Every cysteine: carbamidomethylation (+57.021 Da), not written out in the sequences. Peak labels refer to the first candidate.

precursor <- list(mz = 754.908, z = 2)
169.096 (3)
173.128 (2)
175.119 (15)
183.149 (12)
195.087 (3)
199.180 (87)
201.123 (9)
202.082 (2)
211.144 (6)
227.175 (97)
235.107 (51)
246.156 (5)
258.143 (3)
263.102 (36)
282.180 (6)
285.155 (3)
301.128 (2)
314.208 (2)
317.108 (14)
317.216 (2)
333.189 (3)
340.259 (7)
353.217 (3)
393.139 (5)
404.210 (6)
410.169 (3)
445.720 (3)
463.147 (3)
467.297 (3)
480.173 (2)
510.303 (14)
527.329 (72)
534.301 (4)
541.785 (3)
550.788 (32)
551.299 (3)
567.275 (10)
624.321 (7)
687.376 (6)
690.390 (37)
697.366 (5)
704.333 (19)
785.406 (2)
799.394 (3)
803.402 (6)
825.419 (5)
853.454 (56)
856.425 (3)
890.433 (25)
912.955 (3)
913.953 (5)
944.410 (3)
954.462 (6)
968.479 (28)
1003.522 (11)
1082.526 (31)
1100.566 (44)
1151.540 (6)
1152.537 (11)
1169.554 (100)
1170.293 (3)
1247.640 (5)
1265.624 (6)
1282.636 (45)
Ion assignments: 169.10 int PA | 173.13 int IS-CO | 175.12 y_1 | 199.18 a_2 | 201.12 int IS | 202.08 int SN | 227.18 b_2 | 246.16 y_2 | 282.18 int PAL | 314.21 int LIS | 317.11 int SND | 340.26 b_3 | 353.22 int PALA | 393.14 int NDY | 480.17 int SNDY | 510.30 y_5-NH3 | 527.33 y_5 | 690.39 y_6 | 853.45 y_7 | 968.48 y_8 | 1082.53 y_9 | 1151.54 y_10-H2O | 1152.54 y_10-NH3 | 1169.55 y_10 | 1265.62 y_11-NH3 | 1282.64 y_11
Peptide call: ILISNDYYPALAR
Assignment confidence: high
Modified residues: none
Molecular formula: C70H109N17O20
Monoisotopic mass: 1507.8035 Da
Share of listed intensity explained: 66%
Cleavages seen: 9 of 12
Source protein: Probable flavin-binding monooxygenase (PA2097, Q9I218)
Protein positions: 295-307
Taxon: Pseudomonas aeruginosa

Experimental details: Sample organism: Pseudomonas aeruginosa PAO1. Sample details: material: cells; medium: M9 minimal medium; time: 16 h (mid-log phase). For digestion, trypsin was used. The mass spectrometer was Q Exactive.